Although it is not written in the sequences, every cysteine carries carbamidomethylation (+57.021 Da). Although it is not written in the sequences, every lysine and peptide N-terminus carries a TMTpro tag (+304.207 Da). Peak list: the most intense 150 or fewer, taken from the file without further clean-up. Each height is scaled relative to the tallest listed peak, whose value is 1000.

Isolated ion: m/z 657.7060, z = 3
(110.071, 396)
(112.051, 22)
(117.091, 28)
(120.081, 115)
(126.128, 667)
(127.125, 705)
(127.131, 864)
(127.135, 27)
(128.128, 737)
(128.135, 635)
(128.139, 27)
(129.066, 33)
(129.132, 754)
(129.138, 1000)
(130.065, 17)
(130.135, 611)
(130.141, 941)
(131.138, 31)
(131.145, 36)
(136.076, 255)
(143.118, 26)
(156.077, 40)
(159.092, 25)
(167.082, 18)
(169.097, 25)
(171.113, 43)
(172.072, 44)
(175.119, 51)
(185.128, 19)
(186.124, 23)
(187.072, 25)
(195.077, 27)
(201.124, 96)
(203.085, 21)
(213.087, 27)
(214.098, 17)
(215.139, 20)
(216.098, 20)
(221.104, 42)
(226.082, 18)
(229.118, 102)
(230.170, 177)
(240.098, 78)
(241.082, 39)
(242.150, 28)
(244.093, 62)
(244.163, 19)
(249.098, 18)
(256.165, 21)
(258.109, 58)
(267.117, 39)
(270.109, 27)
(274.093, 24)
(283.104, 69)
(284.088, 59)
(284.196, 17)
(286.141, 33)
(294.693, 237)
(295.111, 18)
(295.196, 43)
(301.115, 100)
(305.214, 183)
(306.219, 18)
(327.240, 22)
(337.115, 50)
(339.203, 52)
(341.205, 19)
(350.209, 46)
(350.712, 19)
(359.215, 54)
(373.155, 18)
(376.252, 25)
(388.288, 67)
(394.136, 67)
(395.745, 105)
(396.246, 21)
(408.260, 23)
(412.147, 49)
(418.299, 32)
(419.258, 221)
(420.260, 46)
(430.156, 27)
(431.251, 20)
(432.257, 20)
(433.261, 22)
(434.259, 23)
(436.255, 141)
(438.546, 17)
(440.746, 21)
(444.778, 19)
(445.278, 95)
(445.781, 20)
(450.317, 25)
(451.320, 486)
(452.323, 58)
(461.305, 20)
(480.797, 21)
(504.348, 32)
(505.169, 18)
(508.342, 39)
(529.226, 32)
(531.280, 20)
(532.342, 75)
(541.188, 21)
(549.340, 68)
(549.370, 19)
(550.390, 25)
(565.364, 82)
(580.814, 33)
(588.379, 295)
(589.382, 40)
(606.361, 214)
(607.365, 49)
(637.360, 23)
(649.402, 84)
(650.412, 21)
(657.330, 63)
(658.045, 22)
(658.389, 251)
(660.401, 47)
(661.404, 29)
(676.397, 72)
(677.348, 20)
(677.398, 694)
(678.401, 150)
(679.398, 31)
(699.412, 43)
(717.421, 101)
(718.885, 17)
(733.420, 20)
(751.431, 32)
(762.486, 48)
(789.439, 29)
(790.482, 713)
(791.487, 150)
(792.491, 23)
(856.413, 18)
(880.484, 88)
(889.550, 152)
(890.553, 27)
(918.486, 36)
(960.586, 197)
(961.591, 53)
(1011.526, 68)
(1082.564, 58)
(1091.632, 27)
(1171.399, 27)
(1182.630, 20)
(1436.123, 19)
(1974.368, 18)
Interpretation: MLGALVAMYEHK
P(correct): 99%
Formula: C77[13C]14H149N17[15N]4O22S2
Intensity explained: 76%
Bond coverage: 11 of 11
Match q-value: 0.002
Measured neutral mass: 1970.096 Da
Cleavage: one end was not made by the enzyme
Residues whose order the peaks leave open: none
Labelled peaks:
m/z 129.138: reporter ion
m/z 130.141: reporter ion
m/z 127.131: reporter ion
m/z 129.132: reporter ion
m/z 128.128: reporter ion
m/z 790.482: b5
m/z 127.125: reporter ion
m/z 677.398: b4
m/z 126.128: reporter ion
m/z 128.135: reporter ion
m/z 130.135: reporter ion
m/z 451.320: y1
m/z 110.071: Imm-H
m/z 588.379: y2
m/z 136.076: Imm-Y
m/z 294.693: y2²⁺
m/z 606.361: b3
m/z 960.586: b7
m/z 305.214: whole tag
m/z 889.550: b6
m/z 791.487: b5 iso1
m/z 678.401: b4 iso1
m/z 436.255: b1
m/z 717.421: y3
m/z 880.484: y4
m/z 649.402: a4
m/z 549.340: b2
m/z 1011.526: y5
m/z 452.323: y1 iso1
m/z 1082.564: y6
m/z 359.215: y3²⁺
m/z 961.591: b7 iso1
m/z 607.365: b3 iso1
m/z 762.486: a5
m/z 350.209: y3-H2O²⁺
m/z 295.196: y2²⁺ iso1
m/z 699.412: y3-H2O
m/z 171.113: internal LG
m/z 589.382: y2 iso1
m/z 267.117: internal MY-CO
m/z 131.145: reporter ion
m/z 129.066: internal GA
m/z 131.138: reporter ion
m/z 679.398: b4 iso2
m/z 242.150: internal LGA
m/z 890.553: b6 iso1
m/z 127.135: reporter ion
m/z 128.139: reporter ion
m/z 1091.632: b8
m/z 143.118: internal LG-CO
m/z 792.491: b5 iso2
m/z 408.260: a1
m/z 203.085: internal AM
m/z 440.746: y4²⁺
m/z 350.712: y3-H2O²⁺ iso1
m/z 185.128: internal AL
m/z 306.219: whole tag iso1
m/z 295.111: internal MY
m/z 284.196: internal ALV

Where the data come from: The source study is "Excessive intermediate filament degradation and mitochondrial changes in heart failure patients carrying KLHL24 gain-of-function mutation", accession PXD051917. Species: Homo sapiens. Proteolysis: trypsin. Instrument used: Orbitrap Exploris 480. Fragmentation used: HCD.